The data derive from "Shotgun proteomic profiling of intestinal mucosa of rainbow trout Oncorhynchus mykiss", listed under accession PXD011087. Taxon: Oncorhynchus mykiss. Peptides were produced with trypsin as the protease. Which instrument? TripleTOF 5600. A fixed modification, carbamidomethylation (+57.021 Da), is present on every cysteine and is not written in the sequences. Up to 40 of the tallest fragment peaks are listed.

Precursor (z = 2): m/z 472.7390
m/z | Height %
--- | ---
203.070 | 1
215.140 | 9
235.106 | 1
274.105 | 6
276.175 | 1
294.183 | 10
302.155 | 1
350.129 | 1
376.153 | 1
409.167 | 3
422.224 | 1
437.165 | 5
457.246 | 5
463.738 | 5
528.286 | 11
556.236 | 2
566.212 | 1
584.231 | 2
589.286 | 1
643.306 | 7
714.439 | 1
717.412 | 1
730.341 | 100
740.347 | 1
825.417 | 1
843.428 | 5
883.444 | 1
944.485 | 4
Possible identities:
* TLSDAYFK | firm
Share of listed intensity explained: 87%
Bonds covered: 6 of 7
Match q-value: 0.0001
Neutral mass: 943.463 Da
Residues whose order the peaks leave open: F7-K8
Fragment annotation: 215.140 b2, 274.105 int. SDA, 294.183 y2, 422.224 y7++, 437.165 int. SDAY, 457.246 y3, 463.738 precursor-H2O++, 528.286 y4, 643.306 y5, 730.341 y6, 825.417 y7-H2O, 843.428 y7